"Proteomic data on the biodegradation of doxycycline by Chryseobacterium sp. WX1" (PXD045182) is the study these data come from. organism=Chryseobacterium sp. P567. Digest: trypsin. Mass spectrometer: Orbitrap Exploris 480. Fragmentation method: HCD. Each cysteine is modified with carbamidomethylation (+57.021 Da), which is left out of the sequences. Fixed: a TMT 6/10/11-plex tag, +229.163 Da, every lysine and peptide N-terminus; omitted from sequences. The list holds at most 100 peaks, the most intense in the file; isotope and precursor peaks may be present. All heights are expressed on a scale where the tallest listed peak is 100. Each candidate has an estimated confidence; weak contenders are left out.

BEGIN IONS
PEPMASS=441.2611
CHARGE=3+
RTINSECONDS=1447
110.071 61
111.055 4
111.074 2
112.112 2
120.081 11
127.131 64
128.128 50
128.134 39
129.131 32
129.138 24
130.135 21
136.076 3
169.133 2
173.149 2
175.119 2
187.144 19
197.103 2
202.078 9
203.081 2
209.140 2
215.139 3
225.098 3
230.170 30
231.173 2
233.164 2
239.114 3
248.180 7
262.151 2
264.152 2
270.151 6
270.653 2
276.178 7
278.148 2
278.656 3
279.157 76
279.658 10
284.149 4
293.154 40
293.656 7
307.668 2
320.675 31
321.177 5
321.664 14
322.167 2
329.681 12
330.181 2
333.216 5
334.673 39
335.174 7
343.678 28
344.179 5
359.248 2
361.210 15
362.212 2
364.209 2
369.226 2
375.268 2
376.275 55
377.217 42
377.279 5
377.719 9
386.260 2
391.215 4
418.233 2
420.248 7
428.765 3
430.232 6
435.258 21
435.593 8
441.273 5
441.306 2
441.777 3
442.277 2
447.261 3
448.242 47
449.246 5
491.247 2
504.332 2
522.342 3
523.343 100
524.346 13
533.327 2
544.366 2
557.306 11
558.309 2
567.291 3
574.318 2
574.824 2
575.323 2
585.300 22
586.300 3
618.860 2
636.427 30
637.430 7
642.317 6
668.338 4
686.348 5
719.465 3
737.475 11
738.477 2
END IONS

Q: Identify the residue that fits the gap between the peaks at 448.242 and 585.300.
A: Gap of 137.058 observed, consistent with residue mass 137.059 for histidine (H).

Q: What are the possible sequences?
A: MSHTLFK
Estimated probability: 99%

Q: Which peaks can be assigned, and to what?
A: 110.071 = imm. H; 111.074 = imm. H M+1; 120.081 = imm. F; 127.131 = reporter ion; 128.128 = reporter ion; 128.134 = reporter ion; 129.131 = reporter ion; 129.138 = reporter ion; 130.135 = reporter ion; 187.144 = internal TL-28; 197.103 = internal SH-28; 215.139 = internal TL; 225.098 = internal SH; 230.170 = tag ion; 231.173 = tag ion M+1; 239.114 = internal HT; 284.149 = b3-18^2+; 293.154 = b3^2+; 293.656 = b3^2+ M+1; 333.216 = a1; 334.673 = b4-18^2+; 335.174 = b4-18^2+ M+1; 343.678 = b4^2+; 344.179 = b4^2+ M+1; 359.248 = y1-17; 361.210 = b1; 362.212 = b1 M+1; 376.275 = y1; 377.279 = y1 M+1; 391.215 = b5-18^2+; 420.248 = a2; 428.765 = y5-18^2+; 430.232 = b2-18; 435.258 = precursor-18^3+; 435.593 = precursor-18^3+ M+1; 448.242 = b2; 449.246 = b2 M+1; 523.343 = y2; 524.346 = y2 M+1; 557.306 = a3; 558.309 = a3 M+1; 567.291 = b3-18; 585.300 = b3; 586.300 = b3 M+1; 636.427 = y3; 637.430 = y3 M+1; 668.338 = b4-18; 686.348 = b4; 719.465 = y4-18; 737.475 = y4; 738.477 = y4 M+1

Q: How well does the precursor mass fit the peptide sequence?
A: Compared with the calculated m/z (441.2616), the error amounts to -1.1 ppm.

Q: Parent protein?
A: PglZ domain-containing protein (EG352_10265, A0A4U8VKE5, Chryseobacterium indologenes), residues 209 to 215; it is shared, with other genes numbering 4.